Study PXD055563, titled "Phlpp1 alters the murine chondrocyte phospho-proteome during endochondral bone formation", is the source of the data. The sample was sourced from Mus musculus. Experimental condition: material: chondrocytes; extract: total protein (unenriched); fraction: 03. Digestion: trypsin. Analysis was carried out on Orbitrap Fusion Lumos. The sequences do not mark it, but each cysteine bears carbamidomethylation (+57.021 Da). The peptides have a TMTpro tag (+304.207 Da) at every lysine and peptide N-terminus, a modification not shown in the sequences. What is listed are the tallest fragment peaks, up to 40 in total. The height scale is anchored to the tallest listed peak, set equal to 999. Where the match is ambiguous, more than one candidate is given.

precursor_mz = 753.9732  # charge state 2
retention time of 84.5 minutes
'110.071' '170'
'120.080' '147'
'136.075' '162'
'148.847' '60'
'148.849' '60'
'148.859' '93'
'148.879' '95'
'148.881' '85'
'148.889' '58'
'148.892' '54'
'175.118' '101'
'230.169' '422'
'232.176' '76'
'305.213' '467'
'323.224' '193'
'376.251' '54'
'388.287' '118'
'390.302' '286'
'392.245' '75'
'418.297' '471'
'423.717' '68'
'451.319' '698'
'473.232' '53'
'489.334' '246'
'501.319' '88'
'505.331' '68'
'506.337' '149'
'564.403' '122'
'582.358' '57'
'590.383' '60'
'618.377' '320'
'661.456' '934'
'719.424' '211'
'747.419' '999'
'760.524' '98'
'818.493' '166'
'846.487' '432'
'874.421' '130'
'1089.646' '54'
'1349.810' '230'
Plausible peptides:
1. LAEEVPLK 99%
Modifications: only the fixed ones
Formula: C57[13C]14H121N11[15N]4O19
Monoisotopic mass: 1505.9314 Da
Mass error: +0.3 ppm
Backbone bonds with an ion: 7 of 7
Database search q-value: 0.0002
Protein match: Insulin-like growth factor 2 mRNA-binding protein 2 (Igf2bp2, Q5SF07)
Location: 264-271
Protein's organism: Mus musculus
Order not fixed by the main ion series: none
Annotation:
m/z 305.21: intact tag
m/z 390.30: a1
m/z 418.30: b1
m/z 451.32: y1
m/z 489.33: b2
m/z 564.40: y2
m/z 590.38: a3
m/z 618.38: b3
m/z 661.46: y3
m/z 719.42: a4
m/z 747.42: b4
m/z 760.52: y4
m/z 818.49: a5
m/z 846.49: b5
m/z 1089.65: y7